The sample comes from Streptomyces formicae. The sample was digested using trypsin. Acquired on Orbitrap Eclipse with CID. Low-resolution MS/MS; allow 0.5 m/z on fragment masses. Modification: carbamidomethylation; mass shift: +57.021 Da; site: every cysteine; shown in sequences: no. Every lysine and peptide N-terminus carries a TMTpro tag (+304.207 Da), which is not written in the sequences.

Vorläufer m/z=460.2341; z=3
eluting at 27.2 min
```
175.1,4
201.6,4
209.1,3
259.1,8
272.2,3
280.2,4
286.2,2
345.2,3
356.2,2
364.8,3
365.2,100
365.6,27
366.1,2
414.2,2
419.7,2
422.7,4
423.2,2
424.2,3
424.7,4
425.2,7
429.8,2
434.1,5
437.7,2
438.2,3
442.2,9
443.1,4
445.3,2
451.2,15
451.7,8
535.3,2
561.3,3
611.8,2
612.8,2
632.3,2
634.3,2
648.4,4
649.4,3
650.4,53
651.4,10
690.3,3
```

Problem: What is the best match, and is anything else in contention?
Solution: TEDPDDARR - high

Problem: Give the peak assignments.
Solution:
mz,ion
175.1,y1
259.1,y4²⁺
365.2,y6²⁺
535.3,b2
650.4,b3
651.4,b3 13C

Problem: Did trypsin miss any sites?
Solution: 1; cleavage was missed after R8.

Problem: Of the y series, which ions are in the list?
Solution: y1, y4 and y6.